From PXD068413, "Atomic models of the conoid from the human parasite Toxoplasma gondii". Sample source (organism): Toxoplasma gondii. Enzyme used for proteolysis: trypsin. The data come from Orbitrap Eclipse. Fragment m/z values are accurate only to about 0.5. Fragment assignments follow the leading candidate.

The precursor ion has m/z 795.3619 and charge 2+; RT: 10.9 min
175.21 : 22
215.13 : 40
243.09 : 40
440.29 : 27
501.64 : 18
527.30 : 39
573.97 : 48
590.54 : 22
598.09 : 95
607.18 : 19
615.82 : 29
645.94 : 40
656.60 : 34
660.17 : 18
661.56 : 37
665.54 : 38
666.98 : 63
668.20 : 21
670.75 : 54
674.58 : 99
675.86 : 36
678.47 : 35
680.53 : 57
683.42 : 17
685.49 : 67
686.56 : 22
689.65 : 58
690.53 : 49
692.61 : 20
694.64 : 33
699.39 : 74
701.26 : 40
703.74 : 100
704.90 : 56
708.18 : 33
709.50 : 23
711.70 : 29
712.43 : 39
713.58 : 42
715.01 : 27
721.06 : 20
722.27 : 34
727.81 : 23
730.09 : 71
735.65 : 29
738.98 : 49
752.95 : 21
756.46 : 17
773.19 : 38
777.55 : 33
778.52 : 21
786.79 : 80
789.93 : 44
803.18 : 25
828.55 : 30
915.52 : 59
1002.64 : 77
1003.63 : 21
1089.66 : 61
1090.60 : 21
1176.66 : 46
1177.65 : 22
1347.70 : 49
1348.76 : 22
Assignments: y1 (175.21) | y3 (440.29) | y4 (527.30) | y6 (699.39) | y7 (828.55) | y8 (915.52) | y9 (1002.64) | y10 (1089.66) | y11 (1176.66) | y12 2+ (645.94) | y13 (1347.70) | y13 2+ (674.58) | y14 2+ (738.98) | b2 (243.09) | a2 (215.13) | parent-H2O 2+ (786.79) | y9 iso1 (1003.63) | y10 iso1 (1090.60) | y11 iso1 (1177.65) | y13 iso1 (1348.76)
Candidate: IEGNSSSSETASHQR
Conf.: firm, 99%
Modified residues: none | Formula: C61H100N22O28 | Matched intensity: 36% | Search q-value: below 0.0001 | Neutral mass: 1588.709 Da | Residues whose order the peaks leave open: T10-A11, H13-Q14